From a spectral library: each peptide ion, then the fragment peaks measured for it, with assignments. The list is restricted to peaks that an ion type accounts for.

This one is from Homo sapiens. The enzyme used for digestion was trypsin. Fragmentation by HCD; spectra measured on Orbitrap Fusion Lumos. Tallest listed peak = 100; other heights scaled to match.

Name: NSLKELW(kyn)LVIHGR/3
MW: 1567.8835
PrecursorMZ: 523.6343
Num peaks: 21
174.086 12 a2
175.118 24 y1
185.102 10 y3++
202.081 12 b2
232.138 14 y2
241.644 18 y4++
291.178 13 y5++
315.165 6 b3
369.197 51 y3
438.232 17 b7++
482.283 100 y4
494.778 6 b8++
564.322 8 y5-NH3
572.301 13 b5
581.352 70 y5
627.866 10 y10++
685.391 20 b6
727.924 6 y12++
875.452 18 b7
988.539 16 b8
1087.601 6 b9
Posterior probability: 90%

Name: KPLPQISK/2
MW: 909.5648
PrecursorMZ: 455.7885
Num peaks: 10
129.102 100 y1-H2O
130.085 14 y1-NH3
147.113 28 y1
226.155 11 b2
234.144 9 y2
339.240 8 b3
447.279 12 precursor-NH3++
572.342 27 y5
685.427 9 y6
782.476 41 y7
Posterior probability: 98%